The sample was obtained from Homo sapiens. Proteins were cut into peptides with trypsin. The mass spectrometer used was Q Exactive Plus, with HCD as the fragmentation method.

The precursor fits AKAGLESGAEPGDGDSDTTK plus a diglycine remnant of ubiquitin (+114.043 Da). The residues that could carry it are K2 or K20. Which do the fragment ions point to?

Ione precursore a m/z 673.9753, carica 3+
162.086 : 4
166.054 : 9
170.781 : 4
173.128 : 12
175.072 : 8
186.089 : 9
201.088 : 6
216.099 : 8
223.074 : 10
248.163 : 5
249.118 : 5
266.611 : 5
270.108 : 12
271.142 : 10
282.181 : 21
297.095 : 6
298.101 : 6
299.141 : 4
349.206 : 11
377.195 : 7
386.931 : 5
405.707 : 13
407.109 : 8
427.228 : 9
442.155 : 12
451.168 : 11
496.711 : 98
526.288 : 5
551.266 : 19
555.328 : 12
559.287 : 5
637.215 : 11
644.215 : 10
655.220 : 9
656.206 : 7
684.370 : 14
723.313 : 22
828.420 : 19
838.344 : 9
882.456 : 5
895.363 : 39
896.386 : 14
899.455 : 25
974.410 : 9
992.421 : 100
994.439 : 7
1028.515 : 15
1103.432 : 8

The modification lies on K2, hence AK[GG]AGLESGAEPGDGDSDTTK. What is seen for y10^2 at 496.711, y9 at 895.363 and y10 at 992.421 fits K2 and does not fit K20.

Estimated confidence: very strong, 99%
What each peak is: y10 992.421; y10^2 496.711; y9 895.363; b9 899.455; y7 723.313; y5 551.266; b8 828.420; b10 1028.515; b6 684.370; b8-18^2 405.707; b5 555.328; int PGD 270.108; int PGDGD 442.155; y3 349.206; y8 838.344; y10-18 974.410; y11-18 1103.432; int SGA 216.099; b7-18^2 377.195; int AE 201.088; y2 248.163